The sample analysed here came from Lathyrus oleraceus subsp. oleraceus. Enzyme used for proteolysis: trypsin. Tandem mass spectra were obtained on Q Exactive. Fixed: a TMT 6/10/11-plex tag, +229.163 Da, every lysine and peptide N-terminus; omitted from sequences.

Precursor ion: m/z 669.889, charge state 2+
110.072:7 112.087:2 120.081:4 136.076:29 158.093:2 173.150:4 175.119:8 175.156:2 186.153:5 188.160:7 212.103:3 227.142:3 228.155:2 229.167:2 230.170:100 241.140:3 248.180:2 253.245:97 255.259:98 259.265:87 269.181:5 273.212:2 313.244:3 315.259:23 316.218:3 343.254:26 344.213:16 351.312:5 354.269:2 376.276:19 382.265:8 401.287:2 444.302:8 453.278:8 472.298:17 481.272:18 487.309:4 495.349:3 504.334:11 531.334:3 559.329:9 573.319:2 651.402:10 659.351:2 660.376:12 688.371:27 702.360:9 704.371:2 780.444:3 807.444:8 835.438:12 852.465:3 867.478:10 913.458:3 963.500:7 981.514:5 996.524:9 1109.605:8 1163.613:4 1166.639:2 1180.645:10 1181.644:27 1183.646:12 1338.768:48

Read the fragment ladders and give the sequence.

Precursor m/z 669.889, charge 2+, neutral mass 1337.763 Da.

Reading from the C-terminal end, the y series starts at water plus a proton (19.018):
y1 376.276: +357.258 = K(+229.16)
y2 504.334: +128.058 = Q
y3 651.402: +147.068 = F
y4 780.444: +129.042 = E
y5 867.478: +87.034 = S
y6 996.524: +129.046 = E
Subtract the last y ion from the whole peptide (MH+): 342.25 = L/I with the terminal +229.16

The b series goes from the N-terminus, and its starting value is a proton (1.007):
b1 343.254: +342.247 = L/I with the terminal +229.16
b2 472.298: +129.044 = E
b3 559.329: +87.031 = S
b4 688.371: +129.042 = E
b5 835.438: +147.067 = F
b6 963.500: +128.062 = Q
Delta mass, final b ion to full peptide (MH+ minus water): 357.26 = K(+229.16)

The matching sequence is LESEFQK, which has a calculated mass of 1337.760 Da. The ladders do not distinguish L from I.

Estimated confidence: 98%
Fragment ions:
230.170 intact tag
1338.768 precursor
688.371 b4
343.254 b1
315.259 a1
376.276 y1
472.298 b2
835.438 b5
660.376 a4
504.334 y2
867.478 y5
651.402 y3
996.524 y6
559.329 b3
444.302 a2
807.444 a5
963.500 b6
120.081 immonium F
487.309 y2-17
780.444 y4
531.334 a3